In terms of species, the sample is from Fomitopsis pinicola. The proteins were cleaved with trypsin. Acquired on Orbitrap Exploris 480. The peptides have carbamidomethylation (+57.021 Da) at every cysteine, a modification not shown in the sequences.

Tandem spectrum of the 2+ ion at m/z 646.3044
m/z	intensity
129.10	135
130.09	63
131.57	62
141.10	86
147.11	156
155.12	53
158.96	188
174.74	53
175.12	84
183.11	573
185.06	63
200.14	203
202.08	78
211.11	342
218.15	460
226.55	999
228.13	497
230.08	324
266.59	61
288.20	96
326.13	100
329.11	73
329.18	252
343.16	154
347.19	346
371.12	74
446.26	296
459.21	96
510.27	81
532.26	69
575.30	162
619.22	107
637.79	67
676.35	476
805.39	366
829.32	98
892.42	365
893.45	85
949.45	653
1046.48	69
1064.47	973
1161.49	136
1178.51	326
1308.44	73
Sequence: LNDGSETEVEAK (confident)
Mods: none; Calculated monoisotopic mass: 1290.5939 Da; Precursor mass error: +0.2 ppm; Backbone bonds with an ion: 11 of 11
Assigned peaks: 129.10 [y1-H2O], 130.09 [y1-NH3], 147.11 [y1], 200.14 [a2], 202.08 [int ND-CO], 211.11 [b2-NH3], 218.15 [y2], 228.13 [b2], 230.08 [int ND], 326.13 [b3-NH3], 329.18 [y3-H2O], 343.16 [b3], 347.19 [y3], 446.26 [y4], 459.21 [int ETEV], 575.30 [y5], 637.79 [prec-NH3++], 676.35 [y6], 805.39 [y7], 829.32 [b8-NH3], 892.42 [y8], 949.45 [y9], 1064.47 [y10], 1161.49 [y11-NH3], 1178.51 [y11]